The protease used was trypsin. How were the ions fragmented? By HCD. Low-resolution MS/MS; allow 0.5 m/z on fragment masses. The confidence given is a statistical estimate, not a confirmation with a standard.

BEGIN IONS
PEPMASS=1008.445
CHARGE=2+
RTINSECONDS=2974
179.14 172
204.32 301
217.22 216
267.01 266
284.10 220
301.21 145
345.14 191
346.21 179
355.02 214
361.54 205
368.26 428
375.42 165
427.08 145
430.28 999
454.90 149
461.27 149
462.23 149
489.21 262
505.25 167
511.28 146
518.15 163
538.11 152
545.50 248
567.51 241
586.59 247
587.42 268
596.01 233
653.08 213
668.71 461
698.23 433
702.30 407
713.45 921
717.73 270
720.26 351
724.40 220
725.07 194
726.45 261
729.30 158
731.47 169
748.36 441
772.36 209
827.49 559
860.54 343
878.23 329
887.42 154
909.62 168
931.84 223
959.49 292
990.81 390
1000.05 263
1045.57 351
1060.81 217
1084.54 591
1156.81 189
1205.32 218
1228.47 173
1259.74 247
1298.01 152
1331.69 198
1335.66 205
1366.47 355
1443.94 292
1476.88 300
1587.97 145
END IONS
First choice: GTHEDGETVTEFPADPEGK (very likely, 90%)
Formula: C85H126N22O35
Calculated mass: 2014.8756 Da
Bonds covered: 8 of 18
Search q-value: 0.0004
From protein: Elongation factor G (fusA, Q9RXK5)
Taxon: Deinococcus radiodurans
Ion assignments:
- y4+, 430.28
- y7+, 713.45
- b8+, 827.49
- y8+, 860.54
- y2+, 204.32
- y14+, 1476.88
- b7+, 726.45
- y5+, 545.50
- y11-H2O++, 586.59